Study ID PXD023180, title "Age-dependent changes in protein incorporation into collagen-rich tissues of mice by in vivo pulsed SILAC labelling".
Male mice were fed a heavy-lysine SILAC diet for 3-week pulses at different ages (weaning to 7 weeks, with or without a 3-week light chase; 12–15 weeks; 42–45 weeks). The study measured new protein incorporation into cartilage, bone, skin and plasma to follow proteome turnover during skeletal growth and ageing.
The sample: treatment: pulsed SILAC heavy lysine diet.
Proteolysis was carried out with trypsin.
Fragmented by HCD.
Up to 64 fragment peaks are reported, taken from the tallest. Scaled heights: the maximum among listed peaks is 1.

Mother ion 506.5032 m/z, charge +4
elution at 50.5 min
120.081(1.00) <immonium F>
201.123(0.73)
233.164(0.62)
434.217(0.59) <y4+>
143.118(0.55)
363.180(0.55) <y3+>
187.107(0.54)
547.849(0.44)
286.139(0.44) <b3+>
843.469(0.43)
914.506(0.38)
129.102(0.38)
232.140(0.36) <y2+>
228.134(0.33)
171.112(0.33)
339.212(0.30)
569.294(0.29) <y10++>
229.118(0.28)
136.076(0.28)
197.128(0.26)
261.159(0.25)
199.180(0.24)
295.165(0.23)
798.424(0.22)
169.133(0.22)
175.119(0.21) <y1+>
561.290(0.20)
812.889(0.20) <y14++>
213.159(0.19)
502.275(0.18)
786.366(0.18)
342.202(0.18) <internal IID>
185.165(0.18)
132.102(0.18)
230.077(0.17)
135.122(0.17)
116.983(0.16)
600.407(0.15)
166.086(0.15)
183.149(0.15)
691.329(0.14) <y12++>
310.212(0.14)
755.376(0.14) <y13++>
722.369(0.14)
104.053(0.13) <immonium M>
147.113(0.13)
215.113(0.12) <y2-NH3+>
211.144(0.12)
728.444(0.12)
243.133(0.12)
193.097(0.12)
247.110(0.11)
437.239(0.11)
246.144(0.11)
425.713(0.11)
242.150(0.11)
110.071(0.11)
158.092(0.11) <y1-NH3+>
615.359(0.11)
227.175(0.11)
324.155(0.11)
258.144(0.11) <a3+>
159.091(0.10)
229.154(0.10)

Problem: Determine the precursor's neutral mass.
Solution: Multiplying (m/z − 1.00728) by 4 gives a neutral mass of 2021.984 Da.

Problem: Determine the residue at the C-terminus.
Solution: R = arginine.

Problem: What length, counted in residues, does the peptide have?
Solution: It contains 18 residues.

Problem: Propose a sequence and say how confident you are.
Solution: DGIIDKEDLRDTFAAMGR, almost certain, 99%

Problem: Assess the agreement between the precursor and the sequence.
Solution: Using the theoretical m/z of 506.5033, one obtains an error of -0.2 ppm.

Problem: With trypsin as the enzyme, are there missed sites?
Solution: 2 altogether: after K6 and R10.